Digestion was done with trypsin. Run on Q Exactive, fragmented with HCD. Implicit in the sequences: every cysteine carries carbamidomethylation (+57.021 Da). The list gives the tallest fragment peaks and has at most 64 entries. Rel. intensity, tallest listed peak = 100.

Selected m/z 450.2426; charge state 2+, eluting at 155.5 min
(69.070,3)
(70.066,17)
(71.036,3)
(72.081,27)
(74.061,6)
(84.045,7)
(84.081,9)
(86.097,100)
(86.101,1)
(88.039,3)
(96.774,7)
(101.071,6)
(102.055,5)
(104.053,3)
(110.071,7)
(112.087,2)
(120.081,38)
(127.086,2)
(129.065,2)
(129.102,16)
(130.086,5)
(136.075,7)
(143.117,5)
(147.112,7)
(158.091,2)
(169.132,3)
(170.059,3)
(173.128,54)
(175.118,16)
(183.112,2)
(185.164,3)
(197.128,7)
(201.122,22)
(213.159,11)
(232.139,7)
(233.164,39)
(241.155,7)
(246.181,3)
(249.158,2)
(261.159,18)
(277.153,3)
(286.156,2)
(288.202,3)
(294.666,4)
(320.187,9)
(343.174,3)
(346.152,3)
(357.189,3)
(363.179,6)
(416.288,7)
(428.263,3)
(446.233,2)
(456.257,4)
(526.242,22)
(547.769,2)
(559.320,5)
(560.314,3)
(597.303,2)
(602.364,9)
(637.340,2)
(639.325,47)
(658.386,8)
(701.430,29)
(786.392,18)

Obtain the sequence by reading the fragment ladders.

The neutral mass calculated from the precursor m/z 450.2426 and charge 2+ is 898.471 Da.

From the C-terminus, the y series, with water plus one proton (19.018) as its origin:
y1 175.118: +156.100 = R
y2 232.139: +57.021 = G
y3 363.179: +131.040 = M
y4 526.242: +163.063 = Y
y5 639.325: +113.083 = L/I
y6 786.392: +147.067 = F
Between the last y ion and the whole peptide (MH+): 113.09 = L/I

Answer: the peptide is IFLYMGR, with calculated mass 898.473 Da. Telling L from I takes more than these masses.

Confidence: 99%
Assignments:
175.118: y1
232.139: y2
363.179: y3
526.242: y4
639.325: y5
786.392: y6
261.159: b2
158.091: y1-NH3
346.152: y3-NH3
233.164: a2
249.158: int(LY-CO)
277.153: int(LY)
86.097: immonium L/I
104.053: immonium M
112.087: immonium R-NH3
120.081: immonium F
136.075: immonium Y